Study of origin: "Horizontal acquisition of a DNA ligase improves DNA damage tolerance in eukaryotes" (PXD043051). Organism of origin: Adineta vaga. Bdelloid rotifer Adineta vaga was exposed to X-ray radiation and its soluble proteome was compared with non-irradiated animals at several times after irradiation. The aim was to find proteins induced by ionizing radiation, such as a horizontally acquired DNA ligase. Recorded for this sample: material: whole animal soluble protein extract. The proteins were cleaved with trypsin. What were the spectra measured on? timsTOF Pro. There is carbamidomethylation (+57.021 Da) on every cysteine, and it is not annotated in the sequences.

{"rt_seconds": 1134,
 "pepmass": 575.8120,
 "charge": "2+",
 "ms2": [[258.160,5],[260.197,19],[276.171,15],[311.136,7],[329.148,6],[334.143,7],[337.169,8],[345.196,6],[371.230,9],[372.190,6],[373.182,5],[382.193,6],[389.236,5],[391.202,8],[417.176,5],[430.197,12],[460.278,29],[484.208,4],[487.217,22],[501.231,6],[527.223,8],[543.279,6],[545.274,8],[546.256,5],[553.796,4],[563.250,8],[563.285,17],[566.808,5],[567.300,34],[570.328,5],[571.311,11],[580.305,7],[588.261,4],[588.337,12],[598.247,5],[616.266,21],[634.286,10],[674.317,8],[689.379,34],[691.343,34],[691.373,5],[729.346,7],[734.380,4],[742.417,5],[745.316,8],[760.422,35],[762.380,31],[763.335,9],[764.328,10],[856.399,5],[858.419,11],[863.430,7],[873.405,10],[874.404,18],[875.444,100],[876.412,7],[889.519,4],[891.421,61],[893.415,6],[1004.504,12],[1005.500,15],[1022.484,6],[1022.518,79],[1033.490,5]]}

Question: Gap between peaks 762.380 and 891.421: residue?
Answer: With a residue mass of 129.043, glutamate (E) matches the gap of 129.041.

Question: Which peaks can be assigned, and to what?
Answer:
260.197,y2
389.236,y3
460.278,y4
588.337,y5
689.379,y6
345.196,y6^2
760.422,y7
875.444,y8
1022.518,y9
276.171,b2
391.202,b3
563.285,b5
691.343,b6
762.380,b7
891.421,b8
1004.504,b9
371.230,y3-H2O
570.328,y5-H2O
571.311,y5-NH3
742.417,y7-H2O
858.419,y8-NH3
1005.500,y9-NH3
258.160,b2-H2O
545.274,b5-H2O
546.256,b5-NH3
674.317,b6-NH3
337.169,b6-H2O^2
873.405,b8-H2O
874.404,b8-NH3
734.380,a7
863.430,a8
566.808,p-H2O^2
567.300,p-NH3^2
311.136,int(QAE-H2O)
329.148,int(QAE)
334.143,int(FDA)
372.190,int(ATQA)
430.197,int(TQAE)

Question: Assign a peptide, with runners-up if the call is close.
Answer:
#1 KFDATQAEIK: 99%